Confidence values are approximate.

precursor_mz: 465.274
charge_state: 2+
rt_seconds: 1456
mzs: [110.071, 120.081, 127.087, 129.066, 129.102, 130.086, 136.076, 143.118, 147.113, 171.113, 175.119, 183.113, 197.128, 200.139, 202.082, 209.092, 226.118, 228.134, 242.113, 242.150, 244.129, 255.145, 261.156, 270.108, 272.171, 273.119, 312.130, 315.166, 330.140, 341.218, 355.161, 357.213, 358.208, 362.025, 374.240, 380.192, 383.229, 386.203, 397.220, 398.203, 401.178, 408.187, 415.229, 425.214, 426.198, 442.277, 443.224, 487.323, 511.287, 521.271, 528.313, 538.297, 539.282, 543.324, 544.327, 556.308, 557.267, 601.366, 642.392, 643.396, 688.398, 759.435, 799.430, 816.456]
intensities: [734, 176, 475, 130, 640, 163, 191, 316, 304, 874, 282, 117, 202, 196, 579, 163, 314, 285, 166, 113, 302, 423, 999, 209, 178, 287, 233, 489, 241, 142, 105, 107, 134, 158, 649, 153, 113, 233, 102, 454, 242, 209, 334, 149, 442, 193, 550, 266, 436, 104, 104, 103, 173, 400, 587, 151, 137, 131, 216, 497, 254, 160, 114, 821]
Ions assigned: 129.10 y1-18, 130.09 y1-17, 143.12 a2, 147.11 y1, 171.11 b2, 242.15 b3, 244.13 y2-17, 261.16 y2, 273.12 int. ASN, 315.17 int. SNL, 330.14 int. GASN, 341.22 int. NLL, 357.21 y3-17, 374.24 y3, 386.20 int. ASNL, 415.23 a5, 425.21 b5-18, 426.20 b5-17, 443.22 b5, 487.32 y4, 528.31 a6, 538.30 b6-18, 539.28 b6-17, 556.31 b6, 601.37 y5, 688.40 y6, 759.44 y7, 799.43 y8-17, 816.46 y8
Top hit: IGASNLLNK
P(correct): 99%
Mods: none | Chemical formula: C40H72N12O13 | Cleavages seen: 8 of 8 | Protein match: Uncharacterized protein (O3P69_015884, A0AAW0T7W8) | Location: 70-78 | Organism: Scylla paramamosain | Precursor neutral mass: 928.533 Da | Stretches of unproven order: none

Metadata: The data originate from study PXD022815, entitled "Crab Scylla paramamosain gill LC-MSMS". Derived from Scylla paramamosain. Label-free proteomics of mud crab gills to study responses to low (5 ppt) and high (33 ppt) salinity compared with 25 ppt control, after 6 hours and 10 days of exposure. Three individuals per group were sampled. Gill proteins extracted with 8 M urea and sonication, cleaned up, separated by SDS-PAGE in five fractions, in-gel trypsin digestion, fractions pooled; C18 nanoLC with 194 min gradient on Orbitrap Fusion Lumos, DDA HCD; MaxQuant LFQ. The proteins were cleaved with trypsin. Acquisition details: instrument Orbitrap Fusion Lumos, fragmentation HCD.